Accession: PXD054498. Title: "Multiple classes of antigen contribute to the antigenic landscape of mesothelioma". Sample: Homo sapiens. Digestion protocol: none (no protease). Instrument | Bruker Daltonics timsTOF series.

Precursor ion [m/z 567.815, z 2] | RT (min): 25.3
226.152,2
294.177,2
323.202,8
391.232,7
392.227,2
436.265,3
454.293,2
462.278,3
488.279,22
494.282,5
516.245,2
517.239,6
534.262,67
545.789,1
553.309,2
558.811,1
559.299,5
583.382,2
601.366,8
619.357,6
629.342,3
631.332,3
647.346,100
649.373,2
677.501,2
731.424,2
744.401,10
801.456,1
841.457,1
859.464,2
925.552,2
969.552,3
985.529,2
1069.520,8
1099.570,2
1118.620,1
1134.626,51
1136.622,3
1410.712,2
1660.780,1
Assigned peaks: int. PK (226.152); y2 (294.177); int. PPK (323.202); y3 (391.232); y4 (488.279); b4-18 (516.245); b4-17 (517.239); b4 (534.262); prec-18^2 (558.811); prec-17^2 (559.299); y5 (601.366); a5 (619.357); b5-18 (629.342); b5 (647.346); b6 (744.401); b7 (841.457); b8 (969.552); prec (1134.626)
Proposed sequence: RVYDIPPKF [99%]
Molecular formula: C55H83N13O13
Calculated mass: 1133.6233 Da
Intensity explained: 85%
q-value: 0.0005
Protein match: NADPH oxidase 2 (CYBB, P04839)
Position in protein: 31-39
Protein's organism: Homo sapiens